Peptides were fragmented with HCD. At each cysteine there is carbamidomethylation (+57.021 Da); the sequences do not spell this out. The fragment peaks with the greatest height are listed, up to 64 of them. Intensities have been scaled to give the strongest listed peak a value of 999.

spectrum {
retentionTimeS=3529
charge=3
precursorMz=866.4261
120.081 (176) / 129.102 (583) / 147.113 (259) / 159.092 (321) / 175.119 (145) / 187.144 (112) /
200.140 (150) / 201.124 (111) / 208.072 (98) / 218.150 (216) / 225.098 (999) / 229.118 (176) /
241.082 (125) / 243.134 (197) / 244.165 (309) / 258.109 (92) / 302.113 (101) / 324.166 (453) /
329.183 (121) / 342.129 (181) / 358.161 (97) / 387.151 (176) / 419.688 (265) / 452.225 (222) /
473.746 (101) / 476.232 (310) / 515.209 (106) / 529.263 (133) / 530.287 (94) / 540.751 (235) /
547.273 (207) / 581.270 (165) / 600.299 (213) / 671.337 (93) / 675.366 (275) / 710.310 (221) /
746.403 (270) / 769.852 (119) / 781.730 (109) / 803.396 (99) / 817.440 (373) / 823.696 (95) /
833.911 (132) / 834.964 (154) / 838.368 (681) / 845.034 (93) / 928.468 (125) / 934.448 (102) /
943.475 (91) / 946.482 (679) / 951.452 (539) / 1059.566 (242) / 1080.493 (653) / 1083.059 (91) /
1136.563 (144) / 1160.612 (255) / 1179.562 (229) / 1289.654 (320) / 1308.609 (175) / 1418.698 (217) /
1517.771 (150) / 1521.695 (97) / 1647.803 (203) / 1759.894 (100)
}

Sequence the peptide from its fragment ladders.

The precursor, m/z 866.4261 with charge state 3+, has neutral mass 2596.256 Da.

y fragments, read from the C-terminus, starting with one water and one proton (19.018):
y1 147.113: +128.095 = K
y2 218.150: +71.037 = A
y4 476.232: +258.082 = possibly E + E
y5 547.273: +71.041 = A
y6 675.366: +128.093 = K
y7 746.403: +71.037 = A
y8 817.440: +71.037 = A
y9 946.482: +129.042 = E
y10 1059.566: +113.084 = L/I
y11 1160.612: +101.046 = T
y12 1289.654: +129.042 = E
y13 1418.698: +129.044 = E
y14 1517.771: +99.073 = V
y16 1759.894: +242.123 = possibly E + L/I, or K + N
Last y ion to whole peptide (MH+): 837.37 = residues not identified by this step

The b ladder begins at 1.007 (a proton) and is read from the N-terminus:
b2 225.098: +224.091 = possibly H + S
b3 324.166: +99.068 = V
b4 452.225: +128.059 = Q
b5 581.270: +129.045 = E
b6 710.310: +129.040 = E
b7 838.368: +128.058 = Q
b8 951.452: +113.084 = L/I
b9 1080.493: +129.041 = E
b10 1179.562: +99.069 = V
b11 1308.609: +129.047 = E

Combined: {224.091}VQEEQLEVEETLEAAKA{258.082}AK. These steps give only the mass of each gap. L is written for L/I.

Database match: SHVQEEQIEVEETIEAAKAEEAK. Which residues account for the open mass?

SH accounts for the 224.091 gap (calc. 224.091).
EE accounts for the 258.082 gap (calc. 258.085).
The peptide's calculated mass is 2596.250 Da.

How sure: 0.99
Peaks accounted for:
129.102 y1-H2O
147.113 y1
200.140 y2-H2O
201.124 y2-NH3
218.150 y2
225.098 b2
229.118 int EV
243.134 int IE
258.109 int QE
324.166 b3
329.183 y3-H2O
358.161 int EVE
387.151 int QEE
419.688 b7²⁺
452.225 b4
473.746 y9²⁺
476.232 y4
515.209 int QEEQ
529.263 y5-H2O
530.287 y10²⁺
540.751 b9²⁺
547.273 y5
581.270 b5
675.366 y6
710.310 b6
746.403 y7
769.852 b13²⁺
817.440 y8
838.368 b7
928.468 y9-H2O
946.482 y9
951.452 b8
1059.566 y10
1080.493 b9
1160.612 y11
1179.562 b10
1289.654 y12
1308.609 b11
1418.698 y13
1517.771 y14
1759.894 y16